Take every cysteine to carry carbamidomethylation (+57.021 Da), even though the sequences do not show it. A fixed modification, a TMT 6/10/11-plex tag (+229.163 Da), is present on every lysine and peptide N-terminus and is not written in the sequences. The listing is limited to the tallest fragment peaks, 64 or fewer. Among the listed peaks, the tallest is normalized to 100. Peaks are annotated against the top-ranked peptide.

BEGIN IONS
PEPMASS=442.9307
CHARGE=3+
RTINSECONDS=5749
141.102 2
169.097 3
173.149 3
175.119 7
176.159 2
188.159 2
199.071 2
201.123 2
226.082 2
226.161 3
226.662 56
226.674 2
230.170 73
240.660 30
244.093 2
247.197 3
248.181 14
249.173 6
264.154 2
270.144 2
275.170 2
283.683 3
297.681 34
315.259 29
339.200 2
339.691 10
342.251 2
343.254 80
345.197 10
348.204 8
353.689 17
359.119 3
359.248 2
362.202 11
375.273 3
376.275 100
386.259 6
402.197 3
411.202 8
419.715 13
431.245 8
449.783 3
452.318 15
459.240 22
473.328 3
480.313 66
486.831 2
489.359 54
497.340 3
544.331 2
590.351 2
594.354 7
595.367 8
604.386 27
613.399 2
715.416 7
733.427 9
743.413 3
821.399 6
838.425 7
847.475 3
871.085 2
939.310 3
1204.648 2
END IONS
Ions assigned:
  376.275 y1
  489.359 y2
  604.386 y3
  733.427 y4
  847.475 y5
  343.254 b1
  480.313 b2
  240.660 b2^2
  594.354 b3
  297.681 b3^2
  362.202 b4^2
  838.425 b5
  419.715 b5^2
  359.248 y1-NH3
  715.416 y4-H2O
  353.689 b4-NH3^2
  821.399 b5-NH3
  411.202 b5-NH3^2
  315.259 a1
  452.318 a2
  226.082 internal NE-H2O
  244.093 internal NE
  359.119 internal NED
  230.170 whole tag
First choice: LHNEDIK - very strong, 99%
Precursor error: -0.5 ppm
Intensity explained: 73%
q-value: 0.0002
Order not shown by the fragments: none

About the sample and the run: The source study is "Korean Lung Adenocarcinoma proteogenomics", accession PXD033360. organism=Homo sapiens. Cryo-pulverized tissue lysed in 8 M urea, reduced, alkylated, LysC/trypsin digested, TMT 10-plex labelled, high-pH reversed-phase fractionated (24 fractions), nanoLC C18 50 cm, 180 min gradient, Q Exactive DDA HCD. The sample: material: lung tissue; clinical group: never-smoker lung adenocarcinoma without EGFR or ALK alteration; extract: tryptic peptides, high-pH reversed-phase fraction, global proteome; fraction: 13. Digestion enzyme: trypsin. Mass spectrometer Q Exactive, fragmentation HCD.